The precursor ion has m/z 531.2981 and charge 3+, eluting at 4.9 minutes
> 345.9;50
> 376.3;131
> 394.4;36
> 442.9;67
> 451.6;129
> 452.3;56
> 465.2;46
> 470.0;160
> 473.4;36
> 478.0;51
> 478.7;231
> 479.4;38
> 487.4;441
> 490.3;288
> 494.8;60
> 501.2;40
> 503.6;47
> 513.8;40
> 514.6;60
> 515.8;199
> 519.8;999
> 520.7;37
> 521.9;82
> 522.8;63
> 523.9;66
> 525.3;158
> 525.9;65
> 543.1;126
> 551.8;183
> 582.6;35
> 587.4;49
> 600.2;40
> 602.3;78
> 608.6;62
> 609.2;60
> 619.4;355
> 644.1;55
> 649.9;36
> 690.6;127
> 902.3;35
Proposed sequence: [TMT6plex]-KTQSNNAENK[TMT6plex] (tentative); or K[TMT6plex]TQSNNAENK[TMT6plex] (doubtful)
Neutral mass: 1590.872 Da
Labelled peaks (first sequence):
> 345.9;50 = ?
> 376.3;131 = y1
> 394.4;36 = ?
> 442.9;67 = ?
> 451.6;129 = b6++ or y6-NH3++
> 452.3;56 = ?
> 465.2;46 = ?
> 470.0;160 = ?
> 473.4;36 = ?
> 478.0;51 = ?
> 478.7;231 = b7-NH3++ or b7-H2O++
> 479.4;38 = ?
> 487.4;441 = b7++
> 490.3;288 = y2
> 494.8;60 = ?
> 501.2;40 = ?
> 503.6;47 = ?
> 513.8;40 = ?
> 514.6;60 = ?
> 515.8;199 = ?
> 519.8;999 = ?
> 520.7;37 = ?
> 521.9;82 = ?
> 522.8;63 = ?
> 523.9;66 = ?
> 525.3;158 = precursor-H2O+++
> 525.9;65 = ?
> 543.1;126 = ?
> 551.8;183 = b8++
> 582.6;35 = ?
> 587.4;49 = b3
> 600.2;40 = ?
> 602.3;78 = ?
> 608.6;62 = ?
> 609.2;60 = ?
> 619.4;355 = y3
> 644.1;55 = ?
> 649.9;36 = ?
> 690.6;127 = y4
> 902.3;35 = ?

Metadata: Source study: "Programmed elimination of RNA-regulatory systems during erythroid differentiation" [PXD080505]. The study's record names Homo sapiens and Mus musculus. Recorded for this sample: material: sorted blood reticulocytes; method: TMT multiplexed, SPS-MS3 with FAIMS; fraction: BPRP fraction 09. Proteolytic enzyme: trypsin. Precursor fragmentation: CID. The fragment scans are low resolution (about ±0.5 m/z).